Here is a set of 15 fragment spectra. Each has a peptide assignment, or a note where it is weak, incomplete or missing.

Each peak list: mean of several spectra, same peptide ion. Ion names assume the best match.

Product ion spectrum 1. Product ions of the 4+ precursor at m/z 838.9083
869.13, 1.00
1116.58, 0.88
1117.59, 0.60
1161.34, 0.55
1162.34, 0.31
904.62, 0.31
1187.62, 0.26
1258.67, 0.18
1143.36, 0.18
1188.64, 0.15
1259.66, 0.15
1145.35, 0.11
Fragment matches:
869.13: y18^2
904.62: y19^2
1116.58: y10
1117.59: y10 isotope
1145.35: b10-17
1187.62: y11
1188.64: y11 isotope
1258.67: y12
Candidates:
1. PEDVQM(+15.99)N(+0.98)DSEPQSAAPAPAAAAAPALSTLHHLK	0.25
2. PEDVQM(+15.99)NDSEPQ(+0.98)SAAPAPAAAAAPALSTLHHLK	0.20
3. PEDVQ(+0.98)M(+15.99)NDSEPQSAAPAPAAAAAPALSTLHHLK	0.15
4. anything else	0.40

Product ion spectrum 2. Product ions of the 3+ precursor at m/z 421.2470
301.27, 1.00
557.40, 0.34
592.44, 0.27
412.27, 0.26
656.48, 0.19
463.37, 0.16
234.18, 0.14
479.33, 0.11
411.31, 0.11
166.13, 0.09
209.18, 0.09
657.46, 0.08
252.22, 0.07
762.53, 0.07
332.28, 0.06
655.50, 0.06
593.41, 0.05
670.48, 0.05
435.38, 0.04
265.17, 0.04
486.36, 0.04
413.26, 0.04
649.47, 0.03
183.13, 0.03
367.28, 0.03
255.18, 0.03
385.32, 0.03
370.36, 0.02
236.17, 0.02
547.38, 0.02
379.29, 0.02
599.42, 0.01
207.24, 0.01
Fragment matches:
234.18: b2-17
301.27: y3
332.28: b3-18
411.31: y4-18
412.27: y4-17
413.26: y4-17 isotope
435.38: a4
463.37: b4
557.40: y6
592.44: b5
593.41: b5 isotope
670.48: y7
762.53: b7
Candidates:
1. LHVIELGAQPGK	0.90
Monoisotopic mass: 1260.7190 Da

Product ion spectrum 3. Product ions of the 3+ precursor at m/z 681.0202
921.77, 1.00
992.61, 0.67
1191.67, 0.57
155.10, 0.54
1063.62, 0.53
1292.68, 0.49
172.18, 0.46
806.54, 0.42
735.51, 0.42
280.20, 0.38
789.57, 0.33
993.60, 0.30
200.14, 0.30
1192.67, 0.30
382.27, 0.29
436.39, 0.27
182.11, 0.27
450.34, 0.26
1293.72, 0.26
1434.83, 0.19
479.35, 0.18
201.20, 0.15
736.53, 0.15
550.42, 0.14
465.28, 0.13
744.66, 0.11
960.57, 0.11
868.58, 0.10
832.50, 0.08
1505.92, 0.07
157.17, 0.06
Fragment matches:
172.18: a2
182.11: b2-18
200.14: b2
280.20: b3-17
450.34: y3
465.28: b5
479.35: y15^3
735.51: y6
736.53: y6 isotope
744.66: y16-18^2
806.54: y7
832.50: b10-18
921.77: y20^2
960.57: b12-18
992.61: y9
993.60: y9 isotope
1063.62: y10
1191.67: y12
1192.67: y12 isotope
1292.68: y13
1293.72: y13 isotope
1434.83: y15
1505.92: y16
Candidates:
1. QAPAPAAAATGAAGEAVGEFRK	0.99
Monoisotopic mass: 2040.0389 Da

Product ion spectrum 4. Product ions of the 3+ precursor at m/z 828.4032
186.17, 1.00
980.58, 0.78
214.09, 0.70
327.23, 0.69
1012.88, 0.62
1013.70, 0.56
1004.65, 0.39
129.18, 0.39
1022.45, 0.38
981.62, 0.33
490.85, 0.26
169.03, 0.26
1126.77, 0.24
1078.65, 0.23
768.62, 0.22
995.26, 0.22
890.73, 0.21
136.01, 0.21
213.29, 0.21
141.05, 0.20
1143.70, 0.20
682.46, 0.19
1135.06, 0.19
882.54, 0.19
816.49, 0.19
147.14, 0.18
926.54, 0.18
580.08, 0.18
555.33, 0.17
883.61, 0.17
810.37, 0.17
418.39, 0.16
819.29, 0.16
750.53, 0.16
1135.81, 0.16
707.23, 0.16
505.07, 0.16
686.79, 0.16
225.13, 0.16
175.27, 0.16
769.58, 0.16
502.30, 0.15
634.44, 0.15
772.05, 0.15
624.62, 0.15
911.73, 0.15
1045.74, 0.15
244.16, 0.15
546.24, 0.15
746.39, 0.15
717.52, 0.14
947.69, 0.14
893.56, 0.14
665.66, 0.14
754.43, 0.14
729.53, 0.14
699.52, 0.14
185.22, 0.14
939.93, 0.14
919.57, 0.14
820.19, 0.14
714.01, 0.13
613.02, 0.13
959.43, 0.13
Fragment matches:
129.18: y1-18
136.01: immonium Y
147.14: y1
186.17: a2
214.09: b2
327.23: b3
418.39: y4
490.85: y9^2
555.33: y5
682.46: b6-17 or y18^3
699.52: b6
750.53: y7-18
768.62: y7
980.58: y9
981.62: y9 isotope
1022.45: y18^2
1143.70: y10
Candidates:
1. NVIIW(+15.99)GN(+0.98)HSSSQYPDVNHATVK	0.60
2. NVIIW(+15.99)GNHSSSQ(+0.98)YPDVNHATVK	0.35
Organism: Zea mays

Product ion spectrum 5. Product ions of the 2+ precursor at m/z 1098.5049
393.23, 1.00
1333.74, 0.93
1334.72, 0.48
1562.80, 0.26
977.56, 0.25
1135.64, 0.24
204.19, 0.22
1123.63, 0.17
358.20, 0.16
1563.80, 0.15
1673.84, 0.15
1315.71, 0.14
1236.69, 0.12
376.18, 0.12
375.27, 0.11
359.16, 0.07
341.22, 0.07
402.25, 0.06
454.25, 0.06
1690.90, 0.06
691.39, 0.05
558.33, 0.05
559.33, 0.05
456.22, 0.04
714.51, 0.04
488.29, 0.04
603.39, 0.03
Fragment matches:
204.19: y2
375.27: b3-18
376.18: b3-17
393.23: b3
488.29: b4-18
691.39: b6
977.56: y10
1135.64: y12
1236.69: y13
1315.71: y14-18
1333.74: y14
1334.72: y14 isotope
1562.80: y17
1563.80: y17 isotope
1673.84: y18-17
1690.90: y18
Candidates:
1. NFMIQGGDPTGTGSGGESIWGK	0.90
Monoisotopic mass: 2194.9953 Da

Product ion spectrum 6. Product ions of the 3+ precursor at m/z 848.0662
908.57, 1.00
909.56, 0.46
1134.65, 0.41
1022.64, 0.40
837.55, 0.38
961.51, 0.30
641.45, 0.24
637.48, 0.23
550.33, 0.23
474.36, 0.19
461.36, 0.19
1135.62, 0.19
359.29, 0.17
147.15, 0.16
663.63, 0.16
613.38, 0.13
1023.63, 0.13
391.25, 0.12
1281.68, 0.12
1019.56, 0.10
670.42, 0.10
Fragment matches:
147.15: y1
359.29: y3
474.36: y4
637.48: y5
837.55: y7
908.57: y8
909.56: y8 isotope
961.51: b8
1022.64: y18^2
1134.65: y10
1135.62: y10 isotope
Candidates:
1. M(+15.99)VHN(+0.98)GIEYGDM(+15.99)QLIAEAYDVLK	0.85
2. anything else	0.15
Monoisotopic mass: 2541.1767 Da

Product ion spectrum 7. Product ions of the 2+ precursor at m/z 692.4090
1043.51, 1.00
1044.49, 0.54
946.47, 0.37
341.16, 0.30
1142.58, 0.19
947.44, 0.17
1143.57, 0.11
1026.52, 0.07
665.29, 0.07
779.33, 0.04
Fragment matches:
341.16: b3
665.29: y5
946.47: y8
947.44: y8 isotope
1026.52: y9-17
1043.51: y9
1044.49: y9 isotope
1142.58: y10
1143.57: y10 isotope
Candidates:
1. LKVPPALNQFTR	0.90
Monoisotopic mass: 1382.8034 Da

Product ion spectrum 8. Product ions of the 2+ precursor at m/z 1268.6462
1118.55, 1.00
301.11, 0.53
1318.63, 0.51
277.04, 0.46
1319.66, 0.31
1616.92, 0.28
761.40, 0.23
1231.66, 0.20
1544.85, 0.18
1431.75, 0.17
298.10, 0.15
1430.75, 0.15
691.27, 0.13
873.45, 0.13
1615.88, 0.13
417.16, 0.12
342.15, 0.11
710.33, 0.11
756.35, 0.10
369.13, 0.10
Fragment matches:
277.04: b2
301.11: y3
691.27: b6
873.45: y9
1430.75: y14
1544.85: y15
1615.88: y16
Candidates:
1. M(+15.99)ELSTLTQ(+0.98)ANISLPFITATADGPK	0.50
2. M(+15.99)ELSTLTQAN(+0.98)ISLPFITATADGPK	0.40

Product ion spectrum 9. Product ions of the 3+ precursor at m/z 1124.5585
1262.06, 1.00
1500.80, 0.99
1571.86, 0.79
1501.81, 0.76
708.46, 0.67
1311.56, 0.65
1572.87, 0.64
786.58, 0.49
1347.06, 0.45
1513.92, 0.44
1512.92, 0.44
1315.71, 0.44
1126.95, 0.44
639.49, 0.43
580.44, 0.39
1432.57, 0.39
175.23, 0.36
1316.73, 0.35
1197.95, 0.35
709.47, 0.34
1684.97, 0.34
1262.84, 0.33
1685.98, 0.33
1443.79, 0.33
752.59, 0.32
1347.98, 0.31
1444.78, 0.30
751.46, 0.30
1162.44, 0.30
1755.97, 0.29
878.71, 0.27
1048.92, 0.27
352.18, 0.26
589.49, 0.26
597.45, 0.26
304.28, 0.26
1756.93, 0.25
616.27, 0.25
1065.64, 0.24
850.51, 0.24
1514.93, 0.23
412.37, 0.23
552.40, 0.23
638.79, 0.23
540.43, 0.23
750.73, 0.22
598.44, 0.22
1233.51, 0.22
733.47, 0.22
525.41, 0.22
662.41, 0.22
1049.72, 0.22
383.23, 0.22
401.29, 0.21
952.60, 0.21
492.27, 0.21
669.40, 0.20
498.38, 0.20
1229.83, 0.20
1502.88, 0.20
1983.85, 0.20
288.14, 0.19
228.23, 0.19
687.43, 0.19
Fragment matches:
175.23: y1
304.28: y2
352.18: b3
412.37: y6^2
492.27: b5-18
525.41: b12^2
580.44: y4
589.49: b14^2
708.46: y5
709.47: y5 isotope
733.47: b8-18
751.46: b8
752.59: b18^2
786.58: y14^2
850.51: b9
878.71: y16^2
952.60: y7
1048.92: y20^2
1065.64: y8
1126.95: y22^2
1162.44: y23^2
1197.95: y24^2
1233.51: y25^2
1262.06: y26^2
1311.56: y27^2
1315.71: y10
1316.73: y10 isotope
1347.06: y28^2
1443.79: y12
1444.78: y12 isotope
1500.80: y13
1501.81: y13 isotope
1571.86: y14
1572.87: y14 isotope
1684.97: y15
1685.98: y15 isotope
1755.97: y16
1756.93: y16 isotope
Candidates:
1. M(+15.99)GM(+15.99)GTGLAVGAAAGVLGGLALAGGASYLEDKFEER	0.99
Monoisotopic mass: 3370.6537 Da

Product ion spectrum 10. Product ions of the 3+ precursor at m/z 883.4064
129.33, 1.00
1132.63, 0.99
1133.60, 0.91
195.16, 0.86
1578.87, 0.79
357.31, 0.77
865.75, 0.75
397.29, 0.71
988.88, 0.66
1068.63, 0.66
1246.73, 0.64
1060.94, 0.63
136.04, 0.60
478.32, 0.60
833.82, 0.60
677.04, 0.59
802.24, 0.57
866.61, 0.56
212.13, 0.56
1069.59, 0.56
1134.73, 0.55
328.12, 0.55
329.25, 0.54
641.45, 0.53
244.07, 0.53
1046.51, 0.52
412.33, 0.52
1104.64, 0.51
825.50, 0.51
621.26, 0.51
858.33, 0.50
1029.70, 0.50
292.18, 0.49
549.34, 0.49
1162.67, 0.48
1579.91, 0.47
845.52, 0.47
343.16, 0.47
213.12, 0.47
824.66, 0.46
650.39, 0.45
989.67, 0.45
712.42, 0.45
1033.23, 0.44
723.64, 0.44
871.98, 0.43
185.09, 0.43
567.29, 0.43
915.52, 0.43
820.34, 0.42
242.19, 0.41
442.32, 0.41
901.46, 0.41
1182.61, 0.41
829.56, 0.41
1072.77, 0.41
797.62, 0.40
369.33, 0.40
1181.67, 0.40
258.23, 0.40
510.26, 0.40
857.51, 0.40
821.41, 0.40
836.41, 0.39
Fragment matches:
212.13: b2
412.33: y3
442.32: b4
549.34: y4
650.39: y5
797.62: y6
802.24: b15^2 or b8-18
820.34: b8
845.52: y22^3
865.75: y14^2
988.88: y16^2
1060.94: y18^2
1132.63: y9
Candidates:
1. NPDDSGSFVQDLQISTM(+15.99)FTHHQK	0.99
Monoisotopic mass: 2647.1973 Da
Organism: Zea mays

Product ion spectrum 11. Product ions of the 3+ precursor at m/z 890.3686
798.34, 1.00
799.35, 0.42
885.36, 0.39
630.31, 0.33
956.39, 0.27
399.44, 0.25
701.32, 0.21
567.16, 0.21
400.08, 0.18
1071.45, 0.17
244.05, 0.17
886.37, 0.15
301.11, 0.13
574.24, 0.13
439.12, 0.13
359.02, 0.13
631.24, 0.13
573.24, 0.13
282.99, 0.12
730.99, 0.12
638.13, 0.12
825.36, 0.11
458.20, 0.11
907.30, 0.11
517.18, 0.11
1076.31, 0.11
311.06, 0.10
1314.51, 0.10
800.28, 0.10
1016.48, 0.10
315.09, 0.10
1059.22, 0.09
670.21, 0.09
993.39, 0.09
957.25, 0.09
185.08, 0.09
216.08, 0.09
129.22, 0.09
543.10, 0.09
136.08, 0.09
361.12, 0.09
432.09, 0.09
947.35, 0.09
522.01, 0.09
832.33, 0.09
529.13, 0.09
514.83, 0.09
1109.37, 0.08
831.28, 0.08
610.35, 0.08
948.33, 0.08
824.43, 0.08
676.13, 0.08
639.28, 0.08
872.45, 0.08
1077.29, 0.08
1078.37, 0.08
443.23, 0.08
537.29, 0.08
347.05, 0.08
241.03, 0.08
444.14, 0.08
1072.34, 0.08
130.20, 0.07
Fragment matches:
136.08: immonium Y
244.05: y2
301.11: y3
311.06: b2
443.23: y11^2
573.24: y7
630.31: y8
631.24: y8 isotope
701.32: y9
798.34: y10
799.35: y10 isotope
872.45: y20-18^2
885.36: y11
886.37: y11 isotope
956.39: y12
957.25: y12 isotope
1071.45: y13
1072.34: y13 isotope
1314.51: y15
Candidates:
1. M(+15.99)YQ(+0.98)GAAGPDMAGGMDQDASPAGGSGAGPK	0.55
2. MYQ(+0.98)GAAGPDMAGGM(+15.99)DQDASPAGGSGAGPK	0.15
3. MYQ(+0.98)GAAGPDM(+15.99)AGGMDQDASPAGGSGAGPK	0.10
4. MYQGAAGPDM(+15.99)AGGMDQ(+0.98)DASPAGGSGAGPK	0.05

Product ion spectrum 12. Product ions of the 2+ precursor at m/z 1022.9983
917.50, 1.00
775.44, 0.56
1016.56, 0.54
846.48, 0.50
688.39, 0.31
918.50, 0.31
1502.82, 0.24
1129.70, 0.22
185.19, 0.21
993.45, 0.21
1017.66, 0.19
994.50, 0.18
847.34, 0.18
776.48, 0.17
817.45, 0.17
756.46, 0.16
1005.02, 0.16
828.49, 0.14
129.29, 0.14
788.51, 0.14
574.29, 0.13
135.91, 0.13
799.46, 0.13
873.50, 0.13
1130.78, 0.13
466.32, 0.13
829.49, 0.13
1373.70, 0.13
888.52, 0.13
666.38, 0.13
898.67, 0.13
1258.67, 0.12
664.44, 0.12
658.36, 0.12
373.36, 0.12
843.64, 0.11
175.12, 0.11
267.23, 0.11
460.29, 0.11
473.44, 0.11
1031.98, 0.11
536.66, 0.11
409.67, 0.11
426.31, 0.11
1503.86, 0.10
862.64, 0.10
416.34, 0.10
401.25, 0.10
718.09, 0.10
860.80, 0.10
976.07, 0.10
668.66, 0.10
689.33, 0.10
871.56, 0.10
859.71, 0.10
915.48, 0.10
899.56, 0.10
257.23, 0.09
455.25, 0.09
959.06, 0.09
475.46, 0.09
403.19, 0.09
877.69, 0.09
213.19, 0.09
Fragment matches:
175.12: y1
185.19: a2
213.19: b2
403.19: y5
416.34: a5
426.31: b5-18
460.29: y6
574.29: y8
688.39: y10
689.33: y10 isotope
775.44: y11
776.48: y11 isotope
828.49: y12-18
846.48: y12
847.34: y12 isotope
873.50: y21^2
888.52: a9
917.50: y13
918.50: y13 isotope
1016.56: y14
1017.66: y14 isotope
1129.70: y15
1130.78: y15 isotope
1258.67: y16
1373.70: y17
1502.82: y18
1503.86: y18 isotope
Candidates:
1. LVSSGVEDELVAASGGGGGGGGGR	0.99
Monoisotopic mass: 2043.9821 Da

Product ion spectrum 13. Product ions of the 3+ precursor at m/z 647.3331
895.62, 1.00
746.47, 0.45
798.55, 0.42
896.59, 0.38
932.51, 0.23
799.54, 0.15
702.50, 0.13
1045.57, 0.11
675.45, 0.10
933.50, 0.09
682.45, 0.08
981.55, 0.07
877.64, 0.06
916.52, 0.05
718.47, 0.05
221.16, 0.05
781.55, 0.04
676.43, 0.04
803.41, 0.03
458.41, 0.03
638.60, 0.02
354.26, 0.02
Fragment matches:
675.45: b5
676.43: b5 isotope
746.47: b6
781.55: y8-17
798.55: y8
799.54: y8 isotope
803.41: b14-18^2
877.64: y9-18
895.62: y9
896.59: y9 isotope
932.51: b7
933.50: b7 isotope
1045.57: b8
Candidates:
1. M(+15.99)HLYNAWLPPPVSTAAR	0.90
Monoisotopic mass: 1938.9774 Da

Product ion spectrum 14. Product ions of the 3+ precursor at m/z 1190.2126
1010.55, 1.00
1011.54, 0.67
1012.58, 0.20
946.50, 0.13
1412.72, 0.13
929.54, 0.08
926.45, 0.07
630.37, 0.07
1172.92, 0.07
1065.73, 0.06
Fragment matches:
630.37: y5-17
929.54: b9-17
946.50: b9
1010.55: y8
1011.54: y8 isotope
1412.72: y12
Candidates:
1. M(+15.99)PSEDSLAVEIETVPIDANESSEVPHEQQTDR	0.60
2. anything else	0.40

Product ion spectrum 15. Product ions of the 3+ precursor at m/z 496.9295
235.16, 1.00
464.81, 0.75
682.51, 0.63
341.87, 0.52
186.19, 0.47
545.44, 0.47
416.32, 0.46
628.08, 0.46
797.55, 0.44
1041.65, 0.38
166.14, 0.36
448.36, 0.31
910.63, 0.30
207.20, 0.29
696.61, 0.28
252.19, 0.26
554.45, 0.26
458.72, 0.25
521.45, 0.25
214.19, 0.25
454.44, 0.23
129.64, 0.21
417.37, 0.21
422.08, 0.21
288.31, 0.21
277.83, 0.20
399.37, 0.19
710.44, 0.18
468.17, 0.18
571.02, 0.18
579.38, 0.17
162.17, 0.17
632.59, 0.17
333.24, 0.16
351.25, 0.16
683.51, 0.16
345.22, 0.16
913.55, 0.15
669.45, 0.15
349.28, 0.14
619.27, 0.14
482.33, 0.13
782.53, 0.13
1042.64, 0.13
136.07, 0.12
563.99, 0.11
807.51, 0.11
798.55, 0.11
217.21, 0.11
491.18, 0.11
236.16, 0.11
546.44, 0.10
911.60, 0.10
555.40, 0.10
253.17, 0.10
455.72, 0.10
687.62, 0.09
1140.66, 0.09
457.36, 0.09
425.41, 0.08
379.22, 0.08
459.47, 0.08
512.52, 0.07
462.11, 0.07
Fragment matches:
207.20: a2
217.21: b2-18
235.16: b2
341.87: y5^2
349.28: b3
399.37: y6^2 or y3-17
416.32: y3
448.36: b4
455.72: y7^2
464.81: y11^3
491.18: prec-18^3
512.52: y8-18^2
521.45: y8^2
545.44: y4
546.44: y4 isotope
571.02: y9^2
579.38: b5
628.08: y10^2
682.51: y5
683.51: y5 isotope
687.62: y11-18^2
696.61: y11^2
797.55: y6
798.55: y6 isotope
807.51: b7
910.63: y7
911.60: y7 isotope
1041.65: y8
1042.64: y8 isotope
1140.66: y9
Candidates:
1. PHNVMIDHELRK	0.99
Monoisotopic mass: 1487.7667 Da
Organism: Zea mays

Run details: The specimen is from Zea mays. Fragment ions were generated by HCD. Expect fragment mass errors of up to 0.5 m/z.